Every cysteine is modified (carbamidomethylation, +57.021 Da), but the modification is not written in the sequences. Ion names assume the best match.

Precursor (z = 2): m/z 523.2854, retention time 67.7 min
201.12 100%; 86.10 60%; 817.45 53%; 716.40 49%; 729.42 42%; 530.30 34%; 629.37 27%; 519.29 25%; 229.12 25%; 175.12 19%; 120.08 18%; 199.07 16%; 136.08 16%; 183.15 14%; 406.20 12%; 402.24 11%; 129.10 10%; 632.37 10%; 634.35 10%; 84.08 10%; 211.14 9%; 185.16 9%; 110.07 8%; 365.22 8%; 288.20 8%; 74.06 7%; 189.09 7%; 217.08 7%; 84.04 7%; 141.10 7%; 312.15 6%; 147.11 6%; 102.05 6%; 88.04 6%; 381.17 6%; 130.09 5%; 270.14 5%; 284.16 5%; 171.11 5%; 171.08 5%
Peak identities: 175.12 = y1 +R, 288.20 = y2 +L, 402.24 = y3 +N, 530.30 = y4 +Q, 629.37 = y5 +V, 716.40 = y6 +S, 817.45 = y7 +T, 229.12 = b2 +DL, 312.15 = b3-H2O, 88.04 = a1, 201.12 = a2, 171.08 = int. TS-H2O, 189.09 = int. TS, 74.06 = immonium T, 84.04 = immonium Q-NH3, 86.10 = immonium L/I
Peptide: DLTSVQNLR
How sure: high
Modifications: none; Formula: C43H76N14O16; Monoisotopic mass: 1044.5564 Da; Bond coverage: 7 of 8; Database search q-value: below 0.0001; Protein's organism: Mytilus edulis; Neutral mass: 1044.556 Da; Order taken from the database: D1-L2

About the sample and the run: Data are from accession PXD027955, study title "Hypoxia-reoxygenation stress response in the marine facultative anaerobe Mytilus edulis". This one is from Mytilus edulis. Conditions of this sample: material: digestive gland mitochondria; extract: phosphoprotein enrichment; treatment: normoxic control. Digestion of the proteins employed trypsin. For these measurements the instrument was Q Exactive.